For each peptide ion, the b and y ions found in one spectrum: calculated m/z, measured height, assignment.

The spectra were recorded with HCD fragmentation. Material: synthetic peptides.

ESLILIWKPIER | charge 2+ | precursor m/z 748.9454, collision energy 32
175.119: 11 y1 | 217.082: 12 b2 | 304.162: 2 y2 |
330.166: 47 b3 | 414.740: 5 y6 2+ | 443.250: 34 b4 |
471.282: 5 y7 2+ | 514.298: 44 y4 | 527.824: 19 y8 2+ |
556.334: 19 b5 | 584.366: 10 y9 2+ | 640.908: 5 y10 2+ |
642.393: 35 y5 | 669.418: 4 b6 | 684.424: 3 y11 2+ |
828.473: 100 y6 | 855.497: 2 b7 | 941.557: 72 y7 |
1054.641: 68 y8 | 1167.725: 13 y9 | 1280.809: 1 y10

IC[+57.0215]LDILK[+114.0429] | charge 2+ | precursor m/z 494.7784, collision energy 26
261.156: 100 y1 | 274.122: 46 b2 | 374.240: 50 y2 |
387.206: 11 b3 | 487.324: 10 y3 | 502.233: 42 b4 |
602.351: 9 y4 | 615.317: 36 b5 | 715.435: 31 y5 |
728.401: 13 b6 | 875.466: 23 y6

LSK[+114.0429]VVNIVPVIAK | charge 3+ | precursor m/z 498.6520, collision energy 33
147.113: 5 y1 | 201.123: 3 b2 | 218.150: 10 y2 |
264.181: 12 y5 2+ | 313.715: 1 y6 2+ | 321.203: 1 b5 2+ |
331.234: 19 y3 | 378.224: 6 b6 2+ | 430.302: 5 y4 |
434.766: 2 b7 2+ | 443.261: 3 b3 | 527.355: 100 y5 |
542.330: 7 b4 | 626.424: 19 y6 | 641.398: 8 b5 |
755.441: 27 b6 | 853.551: 6 y8 | 868.525: 21 b7 |
952.619: 1 y9

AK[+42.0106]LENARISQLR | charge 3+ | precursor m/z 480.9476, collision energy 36
175.119: 11 y1 | 242.150: 12 b2 | 422.262: 2 y7 2+ |
479.283: 15 y8 2+ | 503.294: 6 y4 | 543.804: 33 y9 2+ |
600.346: 100 y10 2+ | 616.378: 7 y5 | 685.399: 16 y11 2+ |
1025.574: 1 b9

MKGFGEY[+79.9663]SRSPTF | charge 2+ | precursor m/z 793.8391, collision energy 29
260.143: 33 b2 | 317.164: 7 b3 | 364.187: 8 y3 |
451.219: 1 y4 | 464.233: 12 b4 | 521.254: 2 b5 |
562.226: 2 y9 2+ | 607.320: 2 y5 | 635.761: 2 y10 2+ |
650.297: 5 b6 | 660.776: 2 b11 2+ | 664.271: 7 y11 2+ |
694.352: 7 y6 | 711.300: 15 b12 2+ | 728.319: 45 y12 2+ |
893.326: 2 b7 | 937.382: 16 y7 | 1066.424: 8 y8 |
1123.446: 55 y9 | 1223.491: 5 b10 | 1270.514: 20 y10 |
1327.535: 100 y11

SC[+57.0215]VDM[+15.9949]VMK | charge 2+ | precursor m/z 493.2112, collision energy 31
147.113: 29 y1 | 248.070: 75 b2 | 278.153: 31 y2 |
347.138: 3 b3 | 377.222: 12 y3 | 449.695: 11 y7 2+ |
462.165: 2 b4 | 524.257: 18 y4 | 609.201: 4 b5 |
639.284: 67 y5 | 708.269: 1 b6 | 738.352: 100 y6 |
898.383: 6 y7

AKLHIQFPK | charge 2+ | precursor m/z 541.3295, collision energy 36
147.113: 29 y1 | 200.139: 34 b2 | 244.166: 100 y2 |
282.187: 2 b5 2+ | 313.223: 19 b3 | 346.216: 6 b6 2+ |
385.221: 36 y6 2+ | 391.234: 28 y3 | 419.750: 2 b7 2+ |
441.763: 12 y7 2+ | 450.282: 13 b4 | 505.811: 9 y8 2+ |
519.293: 21 y4 | 563.366: 10 b5 | 632.377: 43 y5 |
691.425: 9 b6 | 769.436: 49 y6 | 838.493: 13 b7 |
882.520: 30 y7

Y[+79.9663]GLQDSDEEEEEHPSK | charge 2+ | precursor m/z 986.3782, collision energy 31
234.145: 8 y2 | 301.058: 26 b2 | 331.198: 100 y3 |
414.142: 34 b3 | 468.257: 28 y4 | 542.201: 9 b4 |
657.228: 10 b5 | 726.342: 20 y6 | 779.811: 24 y13 2+ |
836.353: 7 y14 2+ | 855.384: 27 y7 | 864.863: 7 y15 2+ |
984.427: 20 y8 | 1113.469: 20 y9 | 1228.496: 29 y10 |
1315.528: 45 y11 | 1430.555: 62 y12 | 1641.559: 11 b13